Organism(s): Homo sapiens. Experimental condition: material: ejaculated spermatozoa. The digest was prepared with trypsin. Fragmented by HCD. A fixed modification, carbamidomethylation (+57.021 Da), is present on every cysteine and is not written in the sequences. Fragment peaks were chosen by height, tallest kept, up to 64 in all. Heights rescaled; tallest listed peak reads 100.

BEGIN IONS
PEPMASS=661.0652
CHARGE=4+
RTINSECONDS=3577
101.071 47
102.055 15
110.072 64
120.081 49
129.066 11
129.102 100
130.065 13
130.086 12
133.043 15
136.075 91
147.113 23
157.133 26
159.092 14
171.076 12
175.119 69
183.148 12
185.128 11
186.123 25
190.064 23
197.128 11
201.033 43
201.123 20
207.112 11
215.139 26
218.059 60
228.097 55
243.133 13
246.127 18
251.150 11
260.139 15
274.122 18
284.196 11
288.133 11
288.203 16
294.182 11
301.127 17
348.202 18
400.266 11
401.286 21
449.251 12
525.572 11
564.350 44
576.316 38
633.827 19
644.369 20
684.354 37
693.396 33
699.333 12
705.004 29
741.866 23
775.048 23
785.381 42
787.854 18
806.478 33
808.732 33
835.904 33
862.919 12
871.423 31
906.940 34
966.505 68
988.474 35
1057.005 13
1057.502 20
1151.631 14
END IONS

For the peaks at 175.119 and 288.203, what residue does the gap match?
It works out to 113.084, which fits leucine or isoleucine (L/I) (residue mass 113.084).

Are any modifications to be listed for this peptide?
No, there is none to report.

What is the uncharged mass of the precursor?
2640.232 Da [(m/z − 1.00728) × 4].

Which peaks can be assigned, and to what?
{"y1": 175.12, "y2": 288.20, "y3": 401.29, "y4": 564.35, "y5": 693.40, "y6": 806.48, "y7": 966.51, "y9": 1151.63, "y9++": 576.32, "y10++": 633.83, "y11++": 684.35, "y12++": 741.87, "y13++": 785.38, "y14++": 835.90, "y15++": 871.42, "y16++": 906.94, "y17++": 988.47, "y18++": 1057.01, "y18+++": 705.00, "y20+++": 775.05, "y21+++": 808.73, "b2": 218.06, "y15-NH3++": 862.92, "a2": 190.06, "int. GK": 186.12, "int. LE-CO": 215.14, "int. LE": 243.13, "int. CL-CO": 246.13, "int. LH": 251.15, "int. CL": 274.12, "int. HY": 301.13, "int. PLH": 348.20, "int. TPLH": 449.25, "E immonium": 102.06, "H immonium": 110.07, "C(cam) immonium": 133.04, "Y immonium": 136.08, "y18++ isotope": 1057.50}

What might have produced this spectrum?
GCTPLHYAATSDTDGKCLEYLLR (secure)

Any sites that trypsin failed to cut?
1, C-terminal to K16.